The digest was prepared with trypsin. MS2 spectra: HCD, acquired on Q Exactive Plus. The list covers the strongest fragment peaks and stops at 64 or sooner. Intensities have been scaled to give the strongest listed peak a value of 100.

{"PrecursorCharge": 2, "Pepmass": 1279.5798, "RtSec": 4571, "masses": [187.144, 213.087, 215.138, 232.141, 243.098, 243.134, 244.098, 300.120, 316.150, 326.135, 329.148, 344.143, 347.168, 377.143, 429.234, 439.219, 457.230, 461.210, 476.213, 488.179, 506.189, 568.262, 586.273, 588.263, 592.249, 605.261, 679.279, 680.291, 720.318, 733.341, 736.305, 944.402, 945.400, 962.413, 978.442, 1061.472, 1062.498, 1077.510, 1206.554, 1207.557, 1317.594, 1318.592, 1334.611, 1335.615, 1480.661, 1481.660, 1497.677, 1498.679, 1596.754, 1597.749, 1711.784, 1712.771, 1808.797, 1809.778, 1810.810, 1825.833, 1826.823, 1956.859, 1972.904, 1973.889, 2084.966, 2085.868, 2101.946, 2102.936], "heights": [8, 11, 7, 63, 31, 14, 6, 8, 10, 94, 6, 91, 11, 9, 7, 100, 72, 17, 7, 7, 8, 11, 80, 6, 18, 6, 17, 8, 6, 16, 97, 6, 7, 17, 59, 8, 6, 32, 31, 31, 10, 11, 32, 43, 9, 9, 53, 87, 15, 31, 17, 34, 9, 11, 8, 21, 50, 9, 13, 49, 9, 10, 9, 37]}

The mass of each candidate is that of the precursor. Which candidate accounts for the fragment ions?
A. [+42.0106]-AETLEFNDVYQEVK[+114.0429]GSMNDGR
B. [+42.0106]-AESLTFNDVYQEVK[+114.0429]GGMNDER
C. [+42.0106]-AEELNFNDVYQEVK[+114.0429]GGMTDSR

Candidate A. Matched b and y ions: 20 for A, 1 for B and 1 for C.

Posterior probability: 0.99
Fragment annotation: 232.141 y(2) +GR, 347.168 y(3) +D, 461.210 y(4) +N, 592.249 y(5) +M, 679.279 y(6) +S, 736.305 y(7) +G, 978.442 y(8) +K[+114.0429], 1077.510 y(9) +V, 1206.554 y(10) +E, 1334.611 y(11) +Q, 1497.677 y(12) +Y, 1596.754 y(13) +V, 1711.784 y(14) +D, 243.098 b(2) +[+42.0106]-AE, 344.143 b(3) +T, 457.230 b(4) +L, 586.273 b(5) +E, 733.341 b(6) +F, 962.413 b(8) +ND, 1061.472 b(9) +V, 1317.594 y(11)-NH3, 1480.661 y(12)-NH3, 1808.797 y(15)-NH3, 326.135 b(3)-H2O, 439.219 b(4)-H2O, 568.262 b(5)-H2O, 944.402 b(8)-H2O, 316.150 a(3), 429.234 a(4), 187.144 internal TL-CO, 215.138 internal TL, 243.134 internal LE, 329.148 internal NDV, 377.143 internal FND, 476.213 internal FNDV, 506.189 internal EFND, 945.400 b(8)-H2O iso1, 1207.557 y(10) iso1, 1318.592 y(11)-NH3 iso1, 1335.615 y(11) iso1, 1481.660 y(12)-NH3 iso1, 1498.679 y(12) iso1